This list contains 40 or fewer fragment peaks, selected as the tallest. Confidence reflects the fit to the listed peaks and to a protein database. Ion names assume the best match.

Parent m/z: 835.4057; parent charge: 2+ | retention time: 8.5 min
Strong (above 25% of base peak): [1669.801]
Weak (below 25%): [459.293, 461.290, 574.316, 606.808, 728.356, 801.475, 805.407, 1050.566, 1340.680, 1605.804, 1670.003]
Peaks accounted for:
y4	459.293
y5	574.316
y7	801.475
y10²⁺	606.808
y12	1340.680
y13²⁺	728.356
p	1669.801
Rank 1: DVDGAYM(ox)TKVDLQAK
Reliability: probable
Close rivals: none found
PTMs: oxidation on M7
Monoisotopic mass: 1668.8029 Da
Share of listed intensity explained: 85%
Bond coverage: 6 of 14
Protein: Keratin, type II cytoskeletal 1 (KRT1, P04264)
Protein positions: 290-304
Neutral mass: 1668.797 Da
Order not fixed by the main ion series: D1-V2, G4-A5, Y6-T8, K9-V10, L12-K15

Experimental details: Sample organism: Homo sapiens. Digest: trypsin. Spectra were acquired by CID fragmentation; the instrument was timsTOF Pro.